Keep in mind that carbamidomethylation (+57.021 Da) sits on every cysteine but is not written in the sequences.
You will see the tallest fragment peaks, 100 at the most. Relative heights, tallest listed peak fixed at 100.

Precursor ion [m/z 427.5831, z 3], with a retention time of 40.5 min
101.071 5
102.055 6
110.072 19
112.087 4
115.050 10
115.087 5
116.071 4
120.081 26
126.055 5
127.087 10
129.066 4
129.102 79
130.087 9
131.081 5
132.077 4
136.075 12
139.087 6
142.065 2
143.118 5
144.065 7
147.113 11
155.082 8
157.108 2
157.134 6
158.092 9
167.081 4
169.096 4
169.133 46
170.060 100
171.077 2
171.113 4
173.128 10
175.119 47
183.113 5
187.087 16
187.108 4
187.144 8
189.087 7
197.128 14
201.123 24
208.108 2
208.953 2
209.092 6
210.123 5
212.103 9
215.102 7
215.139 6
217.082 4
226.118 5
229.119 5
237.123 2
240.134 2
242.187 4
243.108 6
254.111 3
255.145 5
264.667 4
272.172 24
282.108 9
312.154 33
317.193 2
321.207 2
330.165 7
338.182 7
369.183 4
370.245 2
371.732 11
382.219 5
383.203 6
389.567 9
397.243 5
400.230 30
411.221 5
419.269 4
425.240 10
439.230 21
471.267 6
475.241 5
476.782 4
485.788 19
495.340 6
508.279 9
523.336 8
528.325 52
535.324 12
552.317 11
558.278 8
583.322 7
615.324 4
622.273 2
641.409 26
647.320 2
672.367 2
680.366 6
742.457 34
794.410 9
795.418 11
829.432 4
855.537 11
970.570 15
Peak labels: 175.119 = y1 +R, 272.172 = y2 +P, 400.230 = y3 +Q, 528.325 = y4 +K, 264.667 = y4 2+, 641.409 = y5 +L, 321.207 = y5 2+, 742.457 = y6 +T, 371.732 = y6 2+, 855.537 = y7 +L, 970.570 = y8 +D, 485.788 = y8 2+, 535.324 = y9 2+ +V, 389.567 = y10 3+ +P, 115.050 = b2 +GG, 212.103 = b3 +P, 157.108 = y1-H2O, 158.092 = y1-NH3, 255.145 = y2-NH3, 382.219 = y3-H2O, 383.203 = y3-NH3, 419.269 = y7-H2O 2+, 476.782 = y8-H2O 2+, 312.154 = internal PVD, 330.165 = internal DLT, 370.245 = internal LKQ, 425.240 = internal PVDL, 101.071 = Imm-Q, 112.087 = Imm-R-NH3
Potential peptides:
1) GGPVDLTLKQPR (99%)
Mods: none | Chemical formula: C56H97N17O17 | Calculated monoisotopic mass: 1279.7248 Da | Error: +2.1 ppm | Share of listed intensity explained: 37% | Bonds covered: 10 of 11 | Observed mass: 1279.727 Da

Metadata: Sample: Homo sapiens. Conditions of this sample: material: primary fibroblasts; treatment: interleukin 1-beta; extract: cytoplasmic fraction; method: Q Exactive, data-dependent, label-free. The protein sample was treated with trypsin for digestion. Precursor fragmentation: HCD.